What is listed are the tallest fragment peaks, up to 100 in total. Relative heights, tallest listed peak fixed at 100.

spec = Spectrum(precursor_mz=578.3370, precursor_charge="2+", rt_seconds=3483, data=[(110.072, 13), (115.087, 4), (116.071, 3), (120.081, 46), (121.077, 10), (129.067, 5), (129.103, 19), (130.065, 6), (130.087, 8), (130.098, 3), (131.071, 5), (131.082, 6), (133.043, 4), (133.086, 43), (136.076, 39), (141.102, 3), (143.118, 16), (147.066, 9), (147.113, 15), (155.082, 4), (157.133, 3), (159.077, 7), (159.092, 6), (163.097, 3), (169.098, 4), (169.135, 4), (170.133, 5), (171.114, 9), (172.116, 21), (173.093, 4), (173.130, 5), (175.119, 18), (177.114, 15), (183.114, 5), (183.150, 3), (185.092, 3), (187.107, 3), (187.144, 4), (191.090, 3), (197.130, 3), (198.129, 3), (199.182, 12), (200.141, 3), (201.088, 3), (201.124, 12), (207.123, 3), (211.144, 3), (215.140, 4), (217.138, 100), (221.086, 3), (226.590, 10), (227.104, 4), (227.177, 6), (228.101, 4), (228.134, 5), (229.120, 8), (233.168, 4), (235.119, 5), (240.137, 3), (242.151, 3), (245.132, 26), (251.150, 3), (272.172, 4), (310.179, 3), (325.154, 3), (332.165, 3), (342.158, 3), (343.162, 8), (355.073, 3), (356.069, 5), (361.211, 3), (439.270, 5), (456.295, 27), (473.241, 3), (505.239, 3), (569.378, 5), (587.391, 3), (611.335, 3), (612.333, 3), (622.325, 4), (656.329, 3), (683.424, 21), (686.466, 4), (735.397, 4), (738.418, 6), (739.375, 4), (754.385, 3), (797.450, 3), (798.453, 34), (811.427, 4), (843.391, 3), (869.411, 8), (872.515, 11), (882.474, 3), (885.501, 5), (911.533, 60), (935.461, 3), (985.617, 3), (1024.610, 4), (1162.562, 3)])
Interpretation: MILDNLPALR, almost certain
Monoisotopic mass: 1154.6482 Da
Precursor error: +9.8 ppm
Matched intensity: 35%
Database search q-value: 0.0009
Measured neutral mass: 1154.659 Da
Termini: one end was not made by the enzyme
Labelled peaks:
175.119	y_1
217.138	a_2
245.132	b_2
343.162	int LDN
439.270	y_4-NH3
456.295	y_4
473.241	b_4
569.378	y_5
683.424	y_6
798.453	y_7
911.533	y_8
1024.610	y_9

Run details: Biological source: Arabidopsis thaliana. enzyme=trypsin. The peptide ions were fragmented by HCD; the mass spectrometer was Orbitrap Exploris 240.